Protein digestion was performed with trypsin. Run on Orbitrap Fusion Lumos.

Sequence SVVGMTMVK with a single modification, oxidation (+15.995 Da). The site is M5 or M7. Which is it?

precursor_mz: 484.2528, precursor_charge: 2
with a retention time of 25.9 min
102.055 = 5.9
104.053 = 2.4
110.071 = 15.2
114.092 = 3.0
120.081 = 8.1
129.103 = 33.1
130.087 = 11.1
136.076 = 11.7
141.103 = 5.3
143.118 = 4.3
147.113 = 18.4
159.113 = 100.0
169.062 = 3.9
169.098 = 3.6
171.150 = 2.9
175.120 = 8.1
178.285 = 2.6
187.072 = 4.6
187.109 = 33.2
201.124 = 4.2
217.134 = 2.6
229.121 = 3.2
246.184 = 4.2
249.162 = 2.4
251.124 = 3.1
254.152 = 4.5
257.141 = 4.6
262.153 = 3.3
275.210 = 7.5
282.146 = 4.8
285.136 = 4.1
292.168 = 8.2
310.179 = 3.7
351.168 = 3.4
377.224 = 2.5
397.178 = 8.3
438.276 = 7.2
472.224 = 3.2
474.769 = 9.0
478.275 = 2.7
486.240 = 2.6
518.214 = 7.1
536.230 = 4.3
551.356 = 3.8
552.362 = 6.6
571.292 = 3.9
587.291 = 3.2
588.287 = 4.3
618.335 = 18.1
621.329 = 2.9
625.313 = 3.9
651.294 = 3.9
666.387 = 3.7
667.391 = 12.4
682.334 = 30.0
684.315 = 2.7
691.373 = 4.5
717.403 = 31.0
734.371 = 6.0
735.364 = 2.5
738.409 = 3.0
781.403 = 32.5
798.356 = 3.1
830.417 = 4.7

The ion evidence from y(3) at 377.224 and y(4) at 478.275 matches a modified M5 and not a modification on M7. It sits on M5: SVVGM[Oxidation]TMVK.

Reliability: near certain, 99%
Ions assigned: 104.053 [M immonium], 129.103 [y(1)-H2O], 130.087 [y(1)-NH3], 147.113 [y(1)], 159.113 [a(2)], 169.098 [b(2)-H2O], 187.109 [b(2)], 246.184 [y(2)], 377.224 [y(3)], 472.224 [b(5)-H2O], 478.275 [y(4)], 618.335 [y(6)-CH4SO], 625.313 [y(5)], 682.334 [y(6)], 717.403 [y(7)-CH4SO], 781.403 [y(7)]